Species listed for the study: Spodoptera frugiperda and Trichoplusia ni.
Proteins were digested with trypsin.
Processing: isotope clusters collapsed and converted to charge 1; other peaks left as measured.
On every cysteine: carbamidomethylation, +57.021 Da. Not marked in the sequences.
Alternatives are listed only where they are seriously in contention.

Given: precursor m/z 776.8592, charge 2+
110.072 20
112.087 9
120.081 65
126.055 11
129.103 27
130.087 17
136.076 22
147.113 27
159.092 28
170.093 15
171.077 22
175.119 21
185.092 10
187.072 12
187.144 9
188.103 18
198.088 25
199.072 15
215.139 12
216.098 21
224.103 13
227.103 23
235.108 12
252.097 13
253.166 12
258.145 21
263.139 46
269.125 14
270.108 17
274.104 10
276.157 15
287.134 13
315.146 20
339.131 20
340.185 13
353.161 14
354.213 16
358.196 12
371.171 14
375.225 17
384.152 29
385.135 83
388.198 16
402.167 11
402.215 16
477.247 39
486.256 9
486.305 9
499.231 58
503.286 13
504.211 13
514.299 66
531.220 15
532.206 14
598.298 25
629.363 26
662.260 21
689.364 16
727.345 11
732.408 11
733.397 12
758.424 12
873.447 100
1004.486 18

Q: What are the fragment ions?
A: 873.447 [y7]; 385.135 [b4-NH3]; 120.081 [Imm-F]; 499.231 [PSWQ internal]; 384.152 [b4-H2O]; 159.092 [Imm-W]; 129.103 [y1-H2O]; 147.113 [y1]; 598.298 [PSWQV internal]; 198.088 [b2-H2O]; 662.260 [b6-H2O]; 258.145 [y2-H2O]; 216.098 [b2]; 315.146 [WQ internal]; 188.103 [a2]; 1004.486 [y8]; 375.225 [y3]; 130.087 [y1-NH3]; 270.108 [b3-NH3]; 689.364 [y5]; 199.072 [b2-NH3]; 531.220 [b5-H2O]; 276.157 [y2]; 353.161 [PSW-H2O internal]; 371.171 [PSW internal]; 269.125 [b3-H2O]; 532.206 [b5-NH3]; 503.286 [y4]; 287.134 [b3]; 187.072 [AD internal]; 358.196 [y3-NH3]; 402.167 [b4]; 727.345 [PSWQVE internal]; 274.104 [SAD internal]; 185.092 [PS internal]; 486.256 [y4-NH3]

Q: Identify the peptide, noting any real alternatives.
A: QSADFMPSWQVEK, 0.99

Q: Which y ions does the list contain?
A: y1, y2, y3, y4, y5, y7 and y8.

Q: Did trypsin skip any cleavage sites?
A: None present.

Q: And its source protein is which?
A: SFRICE_019285 (SFRICE_019285, A0A2H1WYU1, Spodoptera frugiperda), residues 329 to 341 (shared; other genes: 2).

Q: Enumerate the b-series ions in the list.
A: b2, b3 and b4.